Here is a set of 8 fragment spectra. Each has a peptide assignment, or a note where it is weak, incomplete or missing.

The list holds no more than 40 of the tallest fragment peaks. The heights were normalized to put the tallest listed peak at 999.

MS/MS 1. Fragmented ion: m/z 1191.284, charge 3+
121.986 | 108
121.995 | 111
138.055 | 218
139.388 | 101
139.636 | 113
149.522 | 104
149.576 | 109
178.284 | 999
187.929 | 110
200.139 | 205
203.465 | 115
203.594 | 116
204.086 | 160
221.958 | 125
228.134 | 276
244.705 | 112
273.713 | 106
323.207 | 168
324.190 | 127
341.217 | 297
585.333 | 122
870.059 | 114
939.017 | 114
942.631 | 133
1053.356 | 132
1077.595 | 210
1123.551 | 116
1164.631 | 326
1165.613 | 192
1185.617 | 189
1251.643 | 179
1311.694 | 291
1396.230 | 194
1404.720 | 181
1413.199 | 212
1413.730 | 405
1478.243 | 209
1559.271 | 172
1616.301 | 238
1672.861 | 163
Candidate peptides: {"QVLLYEPQVN(deam)SPKDFTEGTLFSVNQEFSLIK": 0.70, "QVLLYEPQ(deam)VNSPKDFTEGTLFSVNQEFSLIK": 0.10}
Same sequence; the site is what is uncertain.
Protein: Cullin-5 (CUL5, Q93034)
Labelled peaks (top candidate): 200.139 = a2 | 228.134 = b2 | 323.207 = b3-H2O | 324.190 = b3-NH3 | 341.217 = b3 | 1077.595 = y9 | 1164.631 = y10 | 1185.617 = b10 | 1251.643 = y22(2+) | 1311.694 = y11 | 1404.720 = y25-H2O(2+) | 1413.730 = y25(2+) | 1478.243 = y26(2+) | 1616.301 = y28(2+) | 1672.861 = y29(2+)

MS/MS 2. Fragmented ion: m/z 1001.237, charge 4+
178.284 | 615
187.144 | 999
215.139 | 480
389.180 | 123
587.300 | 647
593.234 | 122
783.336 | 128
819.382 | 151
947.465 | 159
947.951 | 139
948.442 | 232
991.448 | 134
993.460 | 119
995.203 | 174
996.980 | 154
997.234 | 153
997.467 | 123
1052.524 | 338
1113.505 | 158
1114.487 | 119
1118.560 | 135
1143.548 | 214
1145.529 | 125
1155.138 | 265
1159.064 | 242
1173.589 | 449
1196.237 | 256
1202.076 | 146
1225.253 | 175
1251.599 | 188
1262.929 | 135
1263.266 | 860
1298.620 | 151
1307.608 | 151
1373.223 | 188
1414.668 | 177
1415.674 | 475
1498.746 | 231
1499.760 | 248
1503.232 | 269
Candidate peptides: {"TLNSSAASQHPEYLVSPDPEHLEPIDPKELLEEC(cam)R via the M+1 peak": 0.90}
Protein: Nocturnin (NOCT, Q9UK39)
Labelled peaks: 187.144 = a2 | 215.139 = b2 | 587.300 = y9(2+) | 593.234 = y4 | 948.442 = y7 | 997.467 = b10 | 1052.524 = y17(2+) | 1173.589 = y9 | 1202.076 = y20(2+) | 1251.599 = y21(2+) | 1262.929 = y33(3+) | 1263.266 = y33(3+) isotope | 1414.668 = b26(2+) | 1498.746 = y12 | 1499.760 = y12 isotope

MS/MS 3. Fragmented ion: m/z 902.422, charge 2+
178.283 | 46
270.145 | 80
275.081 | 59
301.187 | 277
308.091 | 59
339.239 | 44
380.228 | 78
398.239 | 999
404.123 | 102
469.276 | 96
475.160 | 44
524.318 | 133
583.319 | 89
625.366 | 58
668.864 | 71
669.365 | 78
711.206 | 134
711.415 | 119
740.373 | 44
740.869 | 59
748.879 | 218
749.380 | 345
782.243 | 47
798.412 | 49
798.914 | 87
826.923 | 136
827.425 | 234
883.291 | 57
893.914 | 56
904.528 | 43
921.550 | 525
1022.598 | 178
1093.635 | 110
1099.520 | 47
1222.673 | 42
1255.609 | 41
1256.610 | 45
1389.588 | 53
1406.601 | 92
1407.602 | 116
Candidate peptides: {"C(triox)GVC(cam)NEATPIKNAPPGK": 0.90}
Protein: Type 1 phosphatidylinositol 4,5-bisphosphate 4-phosphatase (PIP4P1, Q86T03)
Labelled peaks: 270.145 = ATP internal | 275.081 = C(cam)N internal | 301.187 = y3 | 308.091 = b3 | 339.239 = PIK internal | 380.228 = y4-H2O | 398.239 = y4 | 404.123 = C(cam)NE internal | 469.276 = y5 | 475.160 = C(cam)NEA internal | 524.318 = PIKNA internal | 583.319 = y6 | 668.864 = y13(2+) | 669.365 = y13(2+) isotope | 711.206 = b6 | 711.415 = y7 | 740.373 = y14-NH3(2+) | 740.869 = y14-NH3(2+) isotope | 748.879 = y14(2+) | 749.380 = y14(2+) isotope | 782.243 = b7 | 798.412 = y15(2+) | 798.914 = y15(2+) isotope | 826.923 = y16(2+) | 827.425 = y16(2+) isotope | 883.291 = b8 | 893.914 = p-NH3(2+) | 904.528 = y9-NH3 | 921.550 = y9 | 1022.598 = y10 | 1093.635 = y11 | 1222.673 = y12 | 1389.588 = b13-NH3 | 1406.601 = b13 | 1407.602 = b13 isotope

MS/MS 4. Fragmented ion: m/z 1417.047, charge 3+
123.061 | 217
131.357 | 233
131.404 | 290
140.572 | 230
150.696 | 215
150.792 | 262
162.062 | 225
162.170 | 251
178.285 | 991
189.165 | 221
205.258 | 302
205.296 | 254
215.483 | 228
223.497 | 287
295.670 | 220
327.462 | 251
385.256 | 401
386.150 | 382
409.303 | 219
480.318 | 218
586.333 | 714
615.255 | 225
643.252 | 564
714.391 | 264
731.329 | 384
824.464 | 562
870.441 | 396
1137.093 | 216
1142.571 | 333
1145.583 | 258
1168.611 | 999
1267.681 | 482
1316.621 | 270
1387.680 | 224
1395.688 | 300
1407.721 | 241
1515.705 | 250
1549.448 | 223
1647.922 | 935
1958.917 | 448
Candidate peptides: {"VNEDTMELLRDAQGLC(cam)IPC(cam)QAGEPGLLVGQINQQDPLR via the M+1 peak": 0.60}
Labelled peaks: 385.256 = y3 | 386.150 = PC(cam)Q internal | 480.318 = PGLLV internal | 643.252 = PC(cam)QAGE internal | 824.464 = y15(2+) | 870.441 = y7 | 1145.583 = y21(2+) | 1168.611 = y10 | 1267.681 = y11 | 1316.621 = b11 | 1515.705 = b13 | 1647.922 = y15 | 1958.917 = b17

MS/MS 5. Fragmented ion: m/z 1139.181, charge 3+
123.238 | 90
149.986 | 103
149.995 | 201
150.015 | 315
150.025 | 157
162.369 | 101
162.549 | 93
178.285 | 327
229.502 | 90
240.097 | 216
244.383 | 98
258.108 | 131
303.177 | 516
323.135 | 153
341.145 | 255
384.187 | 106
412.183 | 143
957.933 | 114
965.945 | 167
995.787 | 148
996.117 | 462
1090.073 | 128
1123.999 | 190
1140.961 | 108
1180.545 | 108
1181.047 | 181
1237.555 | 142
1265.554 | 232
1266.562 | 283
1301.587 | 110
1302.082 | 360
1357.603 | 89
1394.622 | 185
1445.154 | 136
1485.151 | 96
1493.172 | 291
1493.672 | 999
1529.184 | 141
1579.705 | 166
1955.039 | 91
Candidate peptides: {"EQTAPTGQGADIEADQGGEAADSQ(deam)REEAIADQR": 0.25, "EQTAPTGQGADIEADQ(deam)GGEAADSQREEAIADQR": 0.20, "EQTAPTGQ(deam)GADIEADQGGEAADSQREEAIADQR": 0.10}
Same sequence; the site is what is uncertain.
Labelled peaks (top candidate): 240.097 = b2-H2O | 258.108 = b2 | 303.177 = y2 | 341.145 = b3-H2O | 384.187 = PTGQ internal | 412.183 = b4-H2O | 957.933 = y18-NH3(2+) | 1123.999 = y21(2+) | 1180.545 = y22(2+) | 1181.047 = y22(2+) isotope | 1302.082 = y25(2+) | 1357.603 = y26-NH3(2+) | 1394.622 = y27(2+) | 1445.154 = y28(2+) | 1485.151 = y29-NH3(2+) | 1493.672 = y29(2+) | 1529.184 = y30(2+) | 1579.705 = y31(2+)

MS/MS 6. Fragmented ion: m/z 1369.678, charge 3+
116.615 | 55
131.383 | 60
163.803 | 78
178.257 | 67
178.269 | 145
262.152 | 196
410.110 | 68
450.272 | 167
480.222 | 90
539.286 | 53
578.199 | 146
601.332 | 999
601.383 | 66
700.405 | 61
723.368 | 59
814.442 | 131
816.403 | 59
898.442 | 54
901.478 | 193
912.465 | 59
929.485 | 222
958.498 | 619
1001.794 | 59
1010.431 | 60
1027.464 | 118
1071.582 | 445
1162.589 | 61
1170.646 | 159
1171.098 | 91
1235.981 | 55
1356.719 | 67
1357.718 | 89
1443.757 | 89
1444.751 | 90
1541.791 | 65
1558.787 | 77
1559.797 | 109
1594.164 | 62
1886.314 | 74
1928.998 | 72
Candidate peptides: {"NQS(ph)PAPPAALPAELQTTPESVQLQDSWVLGSNVPLESR": 0.85}
Protein: Teneurin-3 (TENM3, Q9P273)
Labelled peaks: 262.152 = y2 | 410.110 = b3 | 450.272 = PPAAL internal | 480.222 = b5-H3PO4 | 539.286 = PAELQ internal | 578.199 = b5 | 601.332 = y5 | 700.405 = y6 | 814.442 = y7 | 816.403 = b9-H3PO4 | 901.478 = y8 | 929.485 = b10-H3PO4 | 958.498 = y9 | 1010.431 = b10-NH3 | 1027.464 = b10 | 1071.582 = y10 | 1170.646 = y11 | 1356.719 = y12 | 1357.718 = y12 isotope | 1443.757 = y13 | 1444.751 = y13 isotope | 1558.787 = y14 | 1559.797 = y14 isotope

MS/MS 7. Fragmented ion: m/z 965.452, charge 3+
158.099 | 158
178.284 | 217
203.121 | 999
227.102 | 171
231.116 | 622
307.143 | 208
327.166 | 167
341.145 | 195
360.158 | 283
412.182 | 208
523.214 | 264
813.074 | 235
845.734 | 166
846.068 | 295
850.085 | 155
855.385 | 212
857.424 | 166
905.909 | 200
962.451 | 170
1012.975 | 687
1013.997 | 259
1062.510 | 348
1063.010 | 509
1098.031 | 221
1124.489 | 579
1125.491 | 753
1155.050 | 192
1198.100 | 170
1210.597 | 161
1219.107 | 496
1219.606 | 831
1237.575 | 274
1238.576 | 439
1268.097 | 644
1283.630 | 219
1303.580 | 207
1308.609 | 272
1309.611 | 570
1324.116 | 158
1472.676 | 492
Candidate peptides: {"MVEPENAVTITPLRPEDDY(ph)SPRER": 0.45, "MVEPENAVTITPLRPEDDYS(ph)PRER": 0.35}
Same sequence; the site is what is uncertain.
Labelled peaks (top candidate): 203.121 = a2 | 231.116 = b2 | 341.145 = PEN internal | 360.158 = b3 | 412.182 = PENA internal | 845.734 = y21(3+) | 846.068 = y21(3+) isotope | 855.385 = y13(2+) | 905.909 = y14(2+) | 962.451 = y15(2+) | 1012.975 = y16(2+) | 1062.510 = y17(2+) | 1063.010 = y17(2+) isotope | 1098.031 = y18(2+) | 1155.050 = y19(2+) | 1268.097 = y21(2+) | 1324.116 = y22-NH3(2+)

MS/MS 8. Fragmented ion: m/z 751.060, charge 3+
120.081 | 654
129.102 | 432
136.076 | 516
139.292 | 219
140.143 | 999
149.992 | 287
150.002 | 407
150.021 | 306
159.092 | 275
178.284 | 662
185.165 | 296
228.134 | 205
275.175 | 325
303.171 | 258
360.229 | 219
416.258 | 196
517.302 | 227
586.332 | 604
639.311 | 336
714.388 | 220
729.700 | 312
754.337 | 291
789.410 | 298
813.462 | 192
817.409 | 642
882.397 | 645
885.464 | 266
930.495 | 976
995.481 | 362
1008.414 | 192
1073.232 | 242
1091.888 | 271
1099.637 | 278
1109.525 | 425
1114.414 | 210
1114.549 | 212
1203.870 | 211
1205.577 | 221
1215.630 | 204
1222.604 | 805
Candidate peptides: {"(+26)-IYLTADNLVLNLQDESFTR": 0.85}
Protein: Prohibitin-2 (PHB2, Q99623)
Labelled peaks: 120.081 = immonium F | 136.076 = immonium Y | 228.134 = NL internal | 275.175 = a2 | 303.171 = b2 | 416.258 = b3 | 517.302 = b4 | 639.311 = y5 | 754.337 = y6 | 789.410 = a7 | 817.409 = b7 | 882.397 = y7 | 930.495 = b8 | 995.481 = y8 | 1109.525 = y9 | 1205.577 = y10-NH3 | 1222.604 = y10

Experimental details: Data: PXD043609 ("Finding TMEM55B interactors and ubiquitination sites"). Species of origin: Homo sapiens. Proteins were subjected to digestion with trypsin. Instrument = Orbitrap Fusion Lumos; fragmentation = HCD.